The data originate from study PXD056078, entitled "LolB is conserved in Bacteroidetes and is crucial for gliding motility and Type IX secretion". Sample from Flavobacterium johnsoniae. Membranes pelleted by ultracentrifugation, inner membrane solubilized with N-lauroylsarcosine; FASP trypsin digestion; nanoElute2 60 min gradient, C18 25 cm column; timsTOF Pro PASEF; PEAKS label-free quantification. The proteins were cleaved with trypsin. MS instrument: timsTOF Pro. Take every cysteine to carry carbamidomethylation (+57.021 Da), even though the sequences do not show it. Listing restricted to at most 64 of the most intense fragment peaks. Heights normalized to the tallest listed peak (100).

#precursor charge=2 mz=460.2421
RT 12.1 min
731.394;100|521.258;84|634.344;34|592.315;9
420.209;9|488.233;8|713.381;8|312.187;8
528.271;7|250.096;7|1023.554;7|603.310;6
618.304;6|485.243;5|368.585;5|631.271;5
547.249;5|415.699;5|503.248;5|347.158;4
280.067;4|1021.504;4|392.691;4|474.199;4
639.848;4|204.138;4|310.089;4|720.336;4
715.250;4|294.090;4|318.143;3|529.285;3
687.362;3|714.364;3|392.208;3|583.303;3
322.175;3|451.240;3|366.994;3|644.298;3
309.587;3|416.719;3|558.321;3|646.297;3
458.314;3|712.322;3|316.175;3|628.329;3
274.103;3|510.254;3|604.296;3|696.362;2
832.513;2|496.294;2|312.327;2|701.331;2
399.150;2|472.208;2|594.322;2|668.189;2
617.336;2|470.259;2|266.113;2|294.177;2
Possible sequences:
* STPITTDGK (very high, 99%)
PTMs: none
Precursor error: +4.2 ppm
Share of listed intensity explained: 58%
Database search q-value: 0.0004
Source protein: Dipeptidyl-peptidase-4 (SAMN05444388_101522, A0A1M5GQZ5)
Organism: Flavobacterium johnsoniae
Observed mass: 918.470 Da
Stretches of unproven order: T6-D7, G8-K9
What each peak is: 204.138 (y2); 420.209 (y4); 521.258 (y5); 634.344 (y6); 731.394 (y7); 416.719 (y8++); 503.248 (y5-H2O); 713.381 (y7-H2O); 714.364 (y7-NH3); 583.303 (b6-H2O); 451.240 (precursor-H2O++); 274.103 (TDG internal); 528.271 (PITTD internal)